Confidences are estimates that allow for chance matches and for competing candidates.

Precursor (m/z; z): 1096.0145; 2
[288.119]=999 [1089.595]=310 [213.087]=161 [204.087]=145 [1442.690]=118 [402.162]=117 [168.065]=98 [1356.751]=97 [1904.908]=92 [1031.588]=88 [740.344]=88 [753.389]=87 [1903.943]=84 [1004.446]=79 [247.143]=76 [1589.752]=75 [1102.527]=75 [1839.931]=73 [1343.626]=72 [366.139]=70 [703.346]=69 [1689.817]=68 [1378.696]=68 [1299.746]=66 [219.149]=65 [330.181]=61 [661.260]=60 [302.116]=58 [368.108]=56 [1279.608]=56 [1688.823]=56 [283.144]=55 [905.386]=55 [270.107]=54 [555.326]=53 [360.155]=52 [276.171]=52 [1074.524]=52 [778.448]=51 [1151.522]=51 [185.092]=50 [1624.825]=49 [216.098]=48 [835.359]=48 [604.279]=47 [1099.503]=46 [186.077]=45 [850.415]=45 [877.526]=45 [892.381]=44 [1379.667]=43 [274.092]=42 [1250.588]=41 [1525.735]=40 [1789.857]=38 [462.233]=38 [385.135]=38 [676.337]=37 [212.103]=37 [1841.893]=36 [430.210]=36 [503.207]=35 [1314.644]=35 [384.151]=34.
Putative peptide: YFKPGM(+15.99)PFDLMVFVTNPDG
Reliability: moderate
Close rivals: YFKP(+15.99)GMPFDLMVFVTNPDG (very low)
Positional isomers that this scan does not fully resolve.
Observed mass: 2190.014 Da
Peak assignments for the first candidate: 288.119 [y3 +PDG], 402.162 [y4 +N], 503.207 [y5 +T], 740.344 [b6], 1099.503 [b9 +PFD], 1343.626 [b11 +LM], 1442.690 [b12 +V], 1589.752 [b13 +F], 1688.823 [b14 +V], 1789.857 [b15 +T], 1903.943 [b16 +N], 270.107 [y3-H2O], 384.151 [y4-H2O], 385.135 [y4-NH3], 1074.524 [y10-H2O], 1624.825 [b14-CH4SO], 283.144 [a2], 302.116 [internal-PGM(+15.99)], 360.155 [internal-PFD], 430.210 [internal-KPGM(+15.99)], 462.233 [internal-FVTN], 604.279 [internal-PFDLM], 703.346 [internal-PFDLMV], 1689.817 [b14 13C]

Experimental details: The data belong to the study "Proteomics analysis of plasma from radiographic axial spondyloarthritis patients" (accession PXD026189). The origin of the sample is Homo sapiens. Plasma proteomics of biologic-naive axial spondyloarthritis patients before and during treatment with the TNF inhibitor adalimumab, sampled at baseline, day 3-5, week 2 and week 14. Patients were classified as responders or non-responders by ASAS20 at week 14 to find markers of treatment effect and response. Conditions of this sample: material: depleted plasma; treatment: adalimumab; clinical group: axial spondyloarthritis, non-responder. Protease: trypsin. Run on Q Exactive HF.